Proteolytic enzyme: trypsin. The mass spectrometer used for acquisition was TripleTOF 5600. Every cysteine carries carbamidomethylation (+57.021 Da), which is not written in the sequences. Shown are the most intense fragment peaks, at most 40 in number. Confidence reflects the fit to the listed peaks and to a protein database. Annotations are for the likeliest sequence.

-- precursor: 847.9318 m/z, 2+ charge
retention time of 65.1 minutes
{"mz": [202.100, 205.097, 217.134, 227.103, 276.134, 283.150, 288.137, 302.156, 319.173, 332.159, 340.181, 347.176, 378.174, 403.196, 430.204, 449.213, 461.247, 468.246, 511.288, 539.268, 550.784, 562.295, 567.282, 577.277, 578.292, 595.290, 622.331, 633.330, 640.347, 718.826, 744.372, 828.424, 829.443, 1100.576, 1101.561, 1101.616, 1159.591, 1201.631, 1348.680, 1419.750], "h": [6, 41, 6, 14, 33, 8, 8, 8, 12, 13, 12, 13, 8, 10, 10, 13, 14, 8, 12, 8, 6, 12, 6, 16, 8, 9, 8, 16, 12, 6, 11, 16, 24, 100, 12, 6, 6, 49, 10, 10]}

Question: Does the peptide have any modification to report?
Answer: No, nothing to report.

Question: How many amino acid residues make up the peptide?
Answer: 15 residues.

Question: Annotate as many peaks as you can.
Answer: b2 = 205.097 | internal PE = 227.103 | b3 = 276.134 | a4 = 319.173 | b4 = 347.176 | y3 = 461.247 | internal PEIQ = 468.246 | y9^2 = 550.784 | y4 = 562.295 | b6-H2O = 577.277 | b6 = 595.290 | y5 = 633.330 | y6-NH3 = 744.372 | y9 = 1100.576 | y10 = 1201.631 | y11 = 1348.680 | y12 = 1419.750

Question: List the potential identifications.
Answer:
1. FGAAFTPEIQATWQK (prob. 0.99)

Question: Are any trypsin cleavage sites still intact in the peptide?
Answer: Count: 0.